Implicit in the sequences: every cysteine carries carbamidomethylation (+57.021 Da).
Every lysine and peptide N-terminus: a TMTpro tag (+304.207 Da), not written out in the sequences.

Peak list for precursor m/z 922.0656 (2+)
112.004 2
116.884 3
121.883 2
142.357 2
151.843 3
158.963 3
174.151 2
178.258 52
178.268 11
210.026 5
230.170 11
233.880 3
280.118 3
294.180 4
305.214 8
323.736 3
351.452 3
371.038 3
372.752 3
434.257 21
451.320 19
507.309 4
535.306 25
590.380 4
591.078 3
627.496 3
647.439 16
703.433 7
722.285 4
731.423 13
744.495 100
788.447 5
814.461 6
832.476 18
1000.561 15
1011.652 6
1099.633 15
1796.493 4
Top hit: ETPVTPAVPPVK
Match probability: 99%
Calculated mass: 1842.1112 Da | Precursor error: +3.0 ppm | Explained intensity: 67% | Protein match: Nascent polypeptide-associated complex subunit alpha, muscle-specific form (Naca, P70670) | Observed mass: 1842.117 Da | Residues the ladder does not order: P3-V4, P6-A7, P10-V11
Assigned peaks: 294.18 = int. VPP, 305.21 = tag ion, 434.26 = b1, 451.32 = y1, 507.31 = a2, 535.31 = b2, 647.44 = y3, 703.43 = a4, 731.42 = b4, 744.50 = y4, 814.46 = b5-H2O, 832.48 = b5, 1000.56 = b7, 1011.65 = y7, 1099.63 = b8

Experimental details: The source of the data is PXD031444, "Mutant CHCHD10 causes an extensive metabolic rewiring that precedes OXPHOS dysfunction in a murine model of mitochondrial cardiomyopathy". The sample was sourced from Mus musculus. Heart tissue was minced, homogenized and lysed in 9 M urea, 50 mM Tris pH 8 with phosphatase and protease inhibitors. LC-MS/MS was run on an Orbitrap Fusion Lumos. Cleavage enzyme: trypsin. Spectra were recorded on Orbitrap Fusion Lumos using HCD fragmentation.